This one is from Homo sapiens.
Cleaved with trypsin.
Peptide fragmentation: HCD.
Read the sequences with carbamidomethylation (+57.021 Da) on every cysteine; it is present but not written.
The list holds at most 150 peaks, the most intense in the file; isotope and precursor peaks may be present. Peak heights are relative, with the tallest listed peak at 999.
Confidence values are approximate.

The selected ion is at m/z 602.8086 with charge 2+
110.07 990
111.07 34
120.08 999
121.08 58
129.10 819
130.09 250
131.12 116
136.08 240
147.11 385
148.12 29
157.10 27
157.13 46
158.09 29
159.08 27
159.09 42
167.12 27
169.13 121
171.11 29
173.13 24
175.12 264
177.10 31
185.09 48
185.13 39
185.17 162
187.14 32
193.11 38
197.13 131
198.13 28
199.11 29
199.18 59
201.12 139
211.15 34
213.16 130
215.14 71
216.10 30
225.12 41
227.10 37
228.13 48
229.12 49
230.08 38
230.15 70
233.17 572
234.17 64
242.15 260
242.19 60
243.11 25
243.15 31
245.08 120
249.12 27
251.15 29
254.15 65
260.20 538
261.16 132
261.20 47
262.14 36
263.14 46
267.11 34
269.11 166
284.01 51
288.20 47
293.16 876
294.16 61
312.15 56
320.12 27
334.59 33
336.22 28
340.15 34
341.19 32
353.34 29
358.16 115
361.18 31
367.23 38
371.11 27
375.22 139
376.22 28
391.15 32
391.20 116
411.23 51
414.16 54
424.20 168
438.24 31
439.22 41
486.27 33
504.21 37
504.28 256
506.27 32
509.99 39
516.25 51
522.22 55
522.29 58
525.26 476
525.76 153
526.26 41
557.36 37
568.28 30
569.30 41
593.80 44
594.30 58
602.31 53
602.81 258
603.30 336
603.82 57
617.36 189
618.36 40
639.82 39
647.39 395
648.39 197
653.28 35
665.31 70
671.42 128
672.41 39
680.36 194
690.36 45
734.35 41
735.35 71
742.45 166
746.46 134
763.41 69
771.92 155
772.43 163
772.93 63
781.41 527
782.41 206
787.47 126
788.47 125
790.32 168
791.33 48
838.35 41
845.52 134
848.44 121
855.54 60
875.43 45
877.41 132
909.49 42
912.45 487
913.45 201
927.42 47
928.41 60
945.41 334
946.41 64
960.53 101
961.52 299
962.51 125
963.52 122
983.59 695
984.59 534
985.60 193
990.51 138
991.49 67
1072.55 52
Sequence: [Acetyl]-LHMTGTFDLK
Match probability: 99%
PTMs: acetylation on the N-terminus
Elemental formula: C54H85N13O16S
Theoretical neutral mass: 1203.5958 Da
Precursor mass error: +5.7 ppm
Bonds covered: 7 of 9
Source protein: Serpin A12 (SERPINA12, Q8IW75)
Position in protein: 311-320
Species: Homo sapiens
Order not fixed by the main ion series: L1-H2, G5-T6
Labelled peaks:
immonium H 110.07
immonium H 13C 111.07
immonium F 120.08
immonium F 13C 121.08
y1-H2O 129.10
y1-NH3 130.09
y1 147.11
y1 13C 148.12
internal-TG 159.08
internal-DL-CO 201.12
internal-DL 229.12
y2-H2O 242.19
internal-TF 249.12
y2 260.20
y2 13C 261.20
internal-HM 269.11
b2 293.16
b2 13C 294.16
y3 375.22
b3 424.20
y4-H2O 504.28
y9-H2O^2 516.25
y4 522.29
b4 525.26
b4 13C 526.26
parent-H2O^2 593.80
parent-H2O^2 13C 594.30
parent^2 602.81
b6-H2O 665.31
y6 680.36
y7-H2O 763.41
y7 781.41
y7 13C 782.41
y8 912.45
y8 13C 913.45
b8-H2O 927.42
b8 945.41
b8 13C 946.41